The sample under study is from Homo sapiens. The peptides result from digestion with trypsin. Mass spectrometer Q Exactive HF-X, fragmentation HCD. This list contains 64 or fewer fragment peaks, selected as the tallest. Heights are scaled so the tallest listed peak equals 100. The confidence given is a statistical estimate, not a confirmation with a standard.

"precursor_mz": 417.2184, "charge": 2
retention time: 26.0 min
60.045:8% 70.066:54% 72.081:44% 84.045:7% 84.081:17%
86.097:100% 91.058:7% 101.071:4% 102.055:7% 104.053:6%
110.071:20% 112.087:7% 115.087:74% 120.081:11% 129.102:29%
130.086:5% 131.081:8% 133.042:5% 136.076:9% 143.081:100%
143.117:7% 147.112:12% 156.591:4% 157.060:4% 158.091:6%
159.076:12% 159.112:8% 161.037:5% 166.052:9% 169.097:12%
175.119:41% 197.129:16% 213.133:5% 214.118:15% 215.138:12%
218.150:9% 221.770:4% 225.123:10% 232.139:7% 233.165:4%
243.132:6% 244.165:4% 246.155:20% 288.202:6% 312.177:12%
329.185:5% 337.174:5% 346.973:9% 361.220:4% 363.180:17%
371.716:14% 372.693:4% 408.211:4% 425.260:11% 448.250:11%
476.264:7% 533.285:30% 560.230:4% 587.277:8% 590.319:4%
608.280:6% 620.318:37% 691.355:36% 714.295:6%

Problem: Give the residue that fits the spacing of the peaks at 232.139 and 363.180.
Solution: The gap comes to 131.041. The residue that fits is methionine (M), residue mass 131.040.

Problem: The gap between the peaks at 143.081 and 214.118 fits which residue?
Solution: Gap 71.037: alanine (A), residue mass 71.037.

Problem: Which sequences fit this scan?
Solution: AAASGIMGR
P(correct): 99%
Close rivals: n/a

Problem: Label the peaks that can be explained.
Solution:
- 60.045: immonium S
- 86.097: immonium L/I
- 104.053: immonium M
- 112.087: immonium R-17
- 115.087: a2
- 131.081: internal-AS-28
- 143.081: b2
- 158.091: y1-17
- 159.076: internal-AS
- 175.119: y1
- 214.118: b3
- 232.139: y2
- 337.174: y7-18^2
- 363.180: y3
- 372.693: y8-18^2
- 408.211: precursor-18^2
- 476.264: y4
- 533.285: y5
- 620.318: y6
- 691.355: y7